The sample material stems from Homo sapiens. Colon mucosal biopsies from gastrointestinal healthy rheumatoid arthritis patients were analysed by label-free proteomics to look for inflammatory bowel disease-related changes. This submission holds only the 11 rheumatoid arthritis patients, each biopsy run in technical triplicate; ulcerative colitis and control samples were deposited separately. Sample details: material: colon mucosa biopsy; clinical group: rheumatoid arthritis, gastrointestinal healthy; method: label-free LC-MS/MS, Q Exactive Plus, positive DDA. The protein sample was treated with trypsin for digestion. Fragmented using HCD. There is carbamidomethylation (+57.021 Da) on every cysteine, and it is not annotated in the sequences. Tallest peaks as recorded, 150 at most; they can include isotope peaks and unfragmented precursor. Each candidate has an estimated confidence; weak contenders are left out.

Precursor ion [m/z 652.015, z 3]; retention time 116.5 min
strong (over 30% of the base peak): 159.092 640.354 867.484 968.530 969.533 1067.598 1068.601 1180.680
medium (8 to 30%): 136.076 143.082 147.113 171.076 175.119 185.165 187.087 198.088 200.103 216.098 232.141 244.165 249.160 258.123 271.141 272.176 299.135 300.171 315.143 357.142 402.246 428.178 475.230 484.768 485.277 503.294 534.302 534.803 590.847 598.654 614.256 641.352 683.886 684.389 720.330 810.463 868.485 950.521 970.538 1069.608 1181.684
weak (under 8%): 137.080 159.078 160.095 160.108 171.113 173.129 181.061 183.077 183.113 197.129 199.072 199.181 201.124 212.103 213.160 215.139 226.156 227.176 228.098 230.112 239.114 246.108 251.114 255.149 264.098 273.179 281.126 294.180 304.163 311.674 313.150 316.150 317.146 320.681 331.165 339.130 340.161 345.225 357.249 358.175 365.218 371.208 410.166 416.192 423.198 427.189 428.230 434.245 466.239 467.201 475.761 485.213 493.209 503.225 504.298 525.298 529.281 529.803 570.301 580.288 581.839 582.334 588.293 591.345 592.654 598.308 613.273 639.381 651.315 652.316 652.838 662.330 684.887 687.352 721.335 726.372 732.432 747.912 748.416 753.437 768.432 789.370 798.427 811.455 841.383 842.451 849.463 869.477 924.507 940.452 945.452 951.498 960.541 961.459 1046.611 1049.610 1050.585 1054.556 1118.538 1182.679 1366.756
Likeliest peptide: AAQSTGAWIVTGGLHTGIGR selected as M+1 (prob. 90%)
Calculated monoisotopic mass: 1952.0228 Da
Bonds covered: 17 of 19
Protein match: Transient receptor potential cation channel subfamily M member 4 (TRPM4, Q8TD43)
Stretches of unproven order: G6-A7
Explained peaks:
* 143.082 = b(2)+
* 159.078 = internal TG
* 159.092 = imm W
* 160.095 = imm W isotope
* 171.113 = internal GL
* 173.129 = internal VT-CO
* 175.119 = y(1)+
* 183.113 = internal VT-H2O
* 185.165 = internal IV-CO
* 198.088 = internal QS-H2O
* 200.103 = internal AQ
* 201.124 = internal VT
* 212.103 = internal TGA-H2O
* 213.160 = internal IV
* 216.098 = internal QS
* 228.098 = internal STG-H2O
* 230.112 = internal TGA
* 232.141 = y(2)+
* 239.114 = internal HT
* 246.108 = internal STG
* 258.123 = internal AW
* 271.141 = b(3)+
* 272.176 = internal WI-CO
* 273.179 = internal WI-CO isotope
* 299.135 = internal QST-H2O
* 300.171 = internal WI
* 311.674 = y(6)-H2O++
* 315.143 = internal GAW
* 316.150 = internal GAW isotope
* 317.146 = internal QST
* 320.681 = y(6)++
* 340.161 = b(4)-H2O+
* 345.225 = y(3)+
* 358.175 = b(4)+
* 371.208 = internal AWI
* 402.246 = y(4)+
* 416.192 = internal TGAW
* 428.230 = internal GAWI
* 434.245 = y(9)++
* 475.761 = y(10)-H2O++
* 484.768 = y(10)++
* 503.294 = y(5)+
* 504.298 = y(5)+ isotope
* 525.298 = y(11)-H2O++
* 534.302 = y(11)++
* 534.803 = y(11)++ isotope
* 581.839 = y(12)-H2O++
* 582.334 = y(12)-NH3++
* 590.847 = y(12)++
* 591.345 = y(12)++ isotope
* 640.354 = y(6)+
* 641.352 = y(6)+ isotope
* 683.886 = y(13)++
* 684.389 = y(13)++ isotope
* 684.887 = y(13)++ 2nd isotope
* 747.912 = y(15)++
* 748.416 = y(15)++ isotope
* 753.437 = y(7)+
* 810.463 = y(8)+
* 849.463 = y(9)-H2O+
* 867.484 = y(9)+
* 868.485 = y(9)+ isotope
* 950.521 = y(10)-H2O+
* 951.498 = y(10)-NH3+
* 968.530 = y(10)+
* 969.533 = y(10)+ isotope
* 970.538 = y(10)+ 2nd isotope
* 1067.598 = y(11)+
* 1068.601 = y(11)+ isotope
* 1069.608 = y(11)+ 2nd isotope
* 1180.680 = y(12)+
* 1181.684 = y(12)+ isotope
* 1182.679 = y(12)+ 2nd isotope
* 1366.756 = y(13)+